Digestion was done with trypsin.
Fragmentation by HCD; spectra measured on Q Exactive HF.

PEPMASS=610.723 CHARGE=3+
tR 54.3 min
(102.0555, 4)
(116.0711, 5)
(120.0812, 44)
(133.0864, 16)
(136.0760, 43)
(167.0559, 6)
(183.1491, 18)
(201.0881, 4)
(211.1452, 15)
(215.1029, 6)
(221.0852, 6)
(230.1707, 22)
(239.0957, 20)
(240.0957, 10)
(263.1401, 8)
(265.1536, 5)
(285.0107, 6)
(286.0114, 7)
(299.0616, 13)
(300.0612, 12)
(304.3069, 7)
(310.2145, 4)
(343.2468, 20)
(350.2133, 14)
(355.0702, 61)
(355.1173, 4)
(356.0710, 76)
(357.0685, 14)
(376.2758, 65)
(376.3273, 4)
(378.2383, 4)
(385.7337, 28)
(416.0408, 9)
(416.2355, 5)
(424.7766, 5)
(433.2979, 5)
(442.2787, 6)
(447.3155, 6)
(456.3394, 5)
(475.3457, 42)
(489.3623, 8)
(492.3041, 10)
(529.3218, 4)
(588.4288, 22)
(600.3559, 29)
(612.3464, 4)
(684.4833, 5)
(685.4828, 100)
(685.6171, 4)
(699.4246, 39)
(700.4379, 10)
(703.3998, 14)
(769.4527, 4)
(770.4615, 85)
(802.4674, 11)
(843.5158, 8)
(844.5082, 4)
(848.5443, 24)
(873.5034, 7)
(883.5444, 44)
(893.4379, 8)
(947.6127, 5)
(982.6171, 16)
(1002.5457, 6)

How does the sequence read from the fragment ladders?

The precursor ion at m/z 610.723 carries charge 3+, so its neutral mass is 1829.147 Da.

y series read C-terminus first; origin at water plus a proton (19.018):
y1 376.2758: +357.2580 = K(+229.16)
y2 475.3457: +99.0699 = V
y3 588.4288: +113.0831 = L/I
y4 685.4828: +97.0540 = P
y5 848.5443: +163.0615 = Y
y6 947.6127: +99.0684 = V
From the last y ion to the whole peptide (MH+): 882.54 = a gap, left open

Starting from a proton (1.007), the b series reads from the N-terminus:
b 416.2355: +415.2282 = a gap (could be W, or A + D, or E + G, after taking off the terminal +229.16, in either order)
b 529.3218: +113.0863 = L/I
b 600.3559: +71.0341 = A
b 699.4246: +99.0687 = V
b 770.4615: +71.0369 = A
b 883.5444: +113.0829 = L/I
b 982.6171: +99.0727 = V

These singly charged ions give only part of the sequence: (415.2282 Da)LAVALVYPLVK(+229.16). L stands for leucine or isoleucine, which have the same mass.

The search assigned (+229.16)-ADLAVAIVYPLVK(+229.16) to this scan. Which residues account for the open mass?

- (+229.16)-AD: calculated 415.227, observed 415.2282
Whole peptide: calculated 1829.143 Da, measured 1829.147.

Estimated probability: 0.99
Peaks accounted for: immonium Y 136.0760 | int(PL-CO) 183.1491 | int(PL) 211.1452 | whole tag 230.1707 | int(VY) 263.1401 | int(PLV) 310.2145 | y4++ 343.2468 | y1 376.2758 | b2 416.2355 | y5++ 424.7766 | y2 475.3457 | b3 529.3218 | y3 588.4288 | b4 600.3559 | y4 685.4828 | b5 699.4246 | b6 770.4615 | y5 848.5443 | b7 883.5444 | y6 947.6127 | b8 982.6171